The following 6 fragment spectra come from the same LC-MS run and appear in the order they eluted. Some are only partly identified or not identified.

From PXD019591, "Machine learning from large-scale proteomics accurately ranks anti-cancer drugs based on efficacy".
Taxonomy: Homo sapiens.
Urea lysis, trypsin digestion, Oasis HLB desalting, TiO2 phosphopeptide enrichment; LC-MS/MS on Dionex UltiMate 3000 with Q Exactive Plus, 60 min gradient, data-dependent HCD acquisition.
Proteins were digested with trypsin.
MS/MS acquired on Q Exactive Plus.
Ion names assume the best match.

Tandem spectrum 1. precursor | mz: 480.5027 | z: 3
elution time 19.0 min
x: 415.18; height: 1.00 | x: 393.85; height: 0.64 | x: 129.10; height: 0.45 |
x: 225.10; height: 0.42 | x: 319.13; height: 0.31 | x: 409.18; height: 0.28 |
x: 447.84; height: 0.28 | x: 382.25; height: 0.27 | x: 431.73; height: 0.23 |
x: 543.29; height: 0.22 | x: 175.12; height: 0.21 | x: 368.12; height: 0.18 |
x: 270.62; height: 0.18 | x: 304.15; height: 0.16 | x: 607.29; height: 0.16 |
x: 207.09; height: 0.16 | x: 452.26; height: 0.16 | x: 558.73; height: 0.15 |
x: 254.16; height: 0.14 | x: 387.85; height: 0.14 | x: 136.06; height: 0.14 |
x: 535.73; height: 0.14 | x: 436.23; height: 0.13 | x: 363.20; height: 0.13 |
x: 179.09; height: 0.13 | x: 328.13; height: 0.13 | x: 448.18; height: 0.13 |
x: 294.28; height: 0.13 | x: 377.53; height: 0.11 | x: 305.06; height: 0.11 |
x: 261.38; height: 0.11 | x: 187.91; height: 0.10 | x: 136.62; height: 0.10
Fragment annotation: 175.12 = y1 | 363.20 = y3 | 607.29 = y5 | 304.15 = y5++ | 225.10 = b2 | 543.29 = y5-CH4SO | 207.09 = b2-H2O | 368.12 = b6-H3PO4++ | 447.84 = prec-H3PO4+++
Candidate sequences:
1. HSHS[Phospho]HS[Phospho]PM[Oxidation]STR (45%)
2. HS[Phospho]HSHS[Phospho]PM[Oxidation]STR (35%)
3. HS[Phospho]HS[Phospho]HSPM[Oxidation]STR (10%)
These differ only in where the modification sits.

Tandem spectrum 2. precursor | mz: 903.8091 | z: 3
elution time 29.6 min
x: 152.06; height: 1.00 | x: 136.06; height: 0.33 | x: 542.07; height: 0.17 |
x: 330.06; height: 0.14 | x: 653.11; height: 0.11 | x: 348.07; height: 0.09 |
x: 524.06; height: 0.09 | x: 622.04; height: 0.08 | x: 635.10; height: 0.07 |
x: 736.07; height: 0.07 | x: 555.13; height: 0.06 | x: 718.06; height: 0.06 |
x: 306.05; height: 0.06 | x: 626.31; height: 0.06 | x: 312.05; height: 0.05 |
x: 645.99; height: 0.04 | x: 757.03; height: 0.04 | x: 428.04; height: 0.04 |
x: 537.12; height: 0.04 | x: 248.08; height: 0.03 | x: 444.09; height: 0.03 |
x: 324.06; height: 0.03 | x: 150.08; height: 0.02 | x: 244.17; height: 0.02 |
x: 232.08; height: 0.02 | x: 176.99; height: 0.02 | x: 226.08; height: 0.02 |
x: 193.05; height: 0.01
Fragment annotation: -
Candidate sequences: unassigned

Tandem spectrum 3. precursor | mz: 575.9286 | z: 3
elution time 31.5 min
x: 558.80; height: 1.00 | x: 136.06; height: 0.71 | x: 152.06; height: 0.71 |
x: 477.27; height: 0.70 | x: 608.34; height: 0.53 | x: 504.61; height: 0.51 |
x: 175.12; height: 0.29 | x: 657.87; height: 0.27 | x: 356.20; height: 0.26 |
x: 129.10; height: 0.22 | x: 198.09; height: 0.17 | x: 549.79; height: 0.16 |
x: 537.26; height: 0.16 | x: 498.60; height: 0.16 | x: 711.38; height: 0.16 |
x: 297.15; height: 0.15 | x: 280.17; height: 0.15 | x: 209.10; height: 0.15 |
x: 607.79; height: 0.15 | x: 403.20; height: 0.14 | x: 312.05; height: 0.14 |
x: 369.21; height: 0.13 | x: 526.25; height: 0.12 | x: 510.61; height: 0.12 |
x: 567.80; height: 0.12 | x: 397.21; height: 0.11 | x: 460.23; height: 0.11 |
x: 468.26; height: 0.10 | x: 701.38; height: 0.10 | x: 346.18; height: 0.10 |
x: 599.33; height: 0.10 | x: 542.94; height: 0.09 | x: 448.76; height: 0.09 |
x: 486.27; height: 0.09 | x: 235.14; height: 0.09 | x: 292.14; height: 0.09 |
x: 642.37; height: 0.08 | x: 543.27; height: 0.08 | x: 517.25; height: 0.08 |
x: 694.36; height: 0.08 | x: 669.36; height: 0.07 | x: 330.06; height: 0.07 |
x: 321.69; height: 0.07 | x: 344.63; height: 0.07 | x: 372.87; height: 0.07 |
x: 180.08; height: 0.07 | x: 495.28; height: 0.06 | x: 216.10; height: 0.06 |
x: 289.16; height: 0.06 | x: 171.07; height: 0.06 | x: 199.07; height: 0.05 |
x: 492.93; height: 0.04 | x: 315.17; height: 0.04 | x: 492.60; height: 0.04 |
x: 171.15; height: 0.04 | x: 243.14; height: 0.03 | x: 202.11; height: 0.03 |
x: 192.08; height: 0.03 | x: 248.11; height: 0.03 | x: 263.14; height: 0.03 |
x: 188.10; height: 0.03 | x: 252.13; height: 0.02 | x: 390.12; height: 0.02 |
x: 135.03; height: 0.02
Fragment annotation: 175.12 = y1 | 289.16 = y3 | 346.18 = y4 | 403.20 = y5 | 202.11 = y5++ | 460.23 = y6 | 543.27 = prec-H3PO4+++
Candidate sequences:
1. [Acetyl]-M[Oxidation]AAVAAT[Phospho]AAAKGNGGGGGR (25%)

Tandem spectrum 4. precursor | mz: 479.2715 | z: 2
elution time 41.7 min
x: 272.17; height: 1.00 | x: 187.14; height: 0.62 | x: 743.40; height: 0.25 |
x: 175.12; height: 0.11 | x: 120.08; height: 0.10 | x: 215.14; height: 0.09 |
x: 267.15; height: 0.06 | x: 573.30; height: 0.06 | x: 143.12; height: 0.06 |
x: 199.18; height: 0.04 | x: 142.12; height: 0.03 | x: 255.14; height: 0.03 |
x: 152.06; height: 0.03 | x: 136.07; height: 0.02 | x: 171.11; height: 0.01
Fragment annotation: 175.12 = y1 | 272.17 = y2 | 573.30 = y5 | 743.40 = y7 | 215.14 = b2 | 255.14 = y2-NH3 | 187.14 = a2 | 143.12 = internal-IG-CO | 171.11 = internal-IG
Candidate sequences:
1. TIGISVDPR (80%)

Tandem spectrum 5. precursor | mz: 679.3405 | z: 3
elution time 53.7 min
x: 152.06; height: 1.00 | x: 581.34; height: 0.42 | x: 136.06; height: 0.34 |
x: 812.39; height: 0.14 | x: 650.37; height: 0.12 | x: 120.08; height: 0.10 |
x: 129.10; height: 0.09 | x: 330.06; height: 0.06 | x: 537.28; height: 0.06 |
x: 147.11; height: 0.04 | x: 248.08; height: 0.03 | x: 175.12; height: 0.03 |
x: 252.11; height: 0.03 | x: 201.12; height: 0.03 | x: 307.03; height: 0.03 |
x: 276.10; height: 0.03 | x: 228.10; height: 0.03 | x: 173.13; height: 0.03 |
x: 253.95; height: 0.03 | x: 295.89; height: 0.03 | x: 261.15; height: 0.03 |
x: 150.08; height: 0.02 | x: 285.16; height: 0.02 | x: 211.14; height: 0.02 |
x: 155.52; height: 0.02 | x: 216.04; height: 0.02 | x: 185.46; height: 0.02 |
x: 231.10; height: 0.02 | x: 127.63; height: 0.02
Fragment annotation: 147.11 = y1 | 261.15 = y2 | 812.39 = y7 | 252.11 = b2 | 537.28 = b5 | 650.37 = b6 | 129.10 = y1-H2O | 120.08 = imm(F)
Candidate sequences:
1. NHTLALTETGSVFAFGENK (90%)

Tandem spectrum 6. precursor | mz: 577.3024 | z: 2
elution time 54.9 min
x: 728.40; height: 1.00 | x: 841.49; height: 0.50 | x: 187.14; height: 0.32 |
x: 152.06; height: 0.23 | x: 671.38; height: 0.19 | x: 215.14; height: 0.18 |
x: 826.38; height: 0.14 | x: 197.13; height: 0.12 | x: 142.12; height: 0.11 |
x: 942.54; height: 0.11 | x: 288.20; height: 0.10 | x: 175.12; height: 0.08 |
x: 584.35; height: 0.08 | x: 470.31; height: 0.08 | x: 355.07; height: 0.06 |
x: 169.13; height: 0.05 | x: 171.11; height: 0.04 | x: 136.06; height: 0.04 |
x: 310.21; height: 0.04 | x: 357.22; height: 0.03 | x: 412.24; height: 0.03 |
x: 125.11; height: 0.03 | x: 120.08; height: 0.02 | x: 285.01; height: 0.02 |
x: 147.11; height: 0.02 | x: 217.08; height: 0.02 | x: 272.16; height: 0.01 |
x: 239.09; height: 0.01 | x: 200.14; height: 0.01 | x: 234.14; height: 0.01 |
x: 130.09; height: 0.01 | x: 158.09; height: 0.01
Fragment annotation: 175.12 = y1 | 288.20 = y2 | 826.38 = y7 | 215.14 = b2 | 158.09 = y1-NH3 | 357.22 = y3-H3PO4 | 470.31 = y4-H3PO4 | 584.35 = y5-H3PO4 | 671.38 = y6-H3PO4 | 728.40 = y7-H3PO4 | 841.49 = y8-H3PO4 | 942.54 = y9-H3PO4 | 197.13 = b2-H2O | 310.21 = b3-H2O | 187.14 = a2 | 171.11 = internal-IG | 272.16 = internal-TIG
Candidate sequences:
1. LTIGSNLS[Phospho]IR (98%)